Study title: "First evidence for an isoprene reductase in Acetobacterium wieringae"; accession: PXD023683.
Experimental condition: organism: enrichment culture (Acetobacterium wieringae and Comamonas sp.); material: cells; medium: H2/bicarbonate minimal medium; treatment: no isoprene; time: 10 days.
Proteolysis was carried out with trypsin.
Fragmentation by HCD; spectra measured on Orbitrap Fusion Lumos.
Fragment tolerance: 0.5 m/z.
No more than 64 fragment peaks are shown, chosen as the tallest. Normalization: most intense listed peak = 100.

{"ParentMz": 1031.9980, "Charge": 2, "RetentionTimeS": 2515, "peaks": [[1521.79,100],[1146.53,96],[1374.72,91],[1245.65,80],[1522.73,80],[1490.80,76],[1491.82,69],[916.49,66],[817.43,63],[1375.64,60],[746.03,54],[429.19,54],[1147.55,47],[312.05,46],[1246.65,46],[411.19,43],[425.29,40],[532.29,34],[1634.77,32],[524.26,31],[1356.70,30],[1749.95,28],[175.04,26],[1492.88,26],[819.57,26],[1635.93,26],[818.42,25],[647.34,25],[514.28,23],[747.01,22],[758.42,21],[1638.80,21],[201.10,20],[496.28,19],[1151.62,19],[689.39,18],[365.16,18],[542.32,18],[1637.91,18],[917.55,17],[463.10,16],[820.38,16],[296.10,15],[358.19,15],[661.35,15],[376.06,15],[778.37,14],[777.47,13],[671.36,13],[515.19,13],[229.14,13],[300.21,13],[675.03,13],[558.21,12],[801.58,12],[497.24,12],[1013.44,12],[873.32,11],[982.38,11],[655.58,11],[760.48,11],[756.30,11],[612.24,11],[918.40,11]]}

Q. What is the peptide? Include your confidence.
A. EALDLFEVDDVGLDEIDR - very high, 99%

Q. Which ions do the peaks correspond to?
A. 175.04 y(1) | 201.10 b(2) | 296.10 b(3)-H2O | 411.19 b(4)-H2O | 429.19 b(4) | 514.28 a(5) or y(4)-H2O | 524.26 b(5)-H2O | 532.29 y(4) | 542.32 b(5) | 647.34 y(5) | 661.35 a(6) | 671.36 b(6)-H2O | 689.39 b(6) | 760.48 y(6) | 817.43 y(7) | 818.42 b(7) | 916.49 y(8) | 1013.44 y(9)-H2O | 1146.53 y(10) | 1245.65 y(11) | 1356.70 y(12)-H2O | 1374.72 y(12) | 1375.64 y(12) isotope | 1521.79 y(13) | 1522.73 y(13) isotope | 1634.77 y(14) | 1635.93 y(14) isotope | 1749.95 y(15)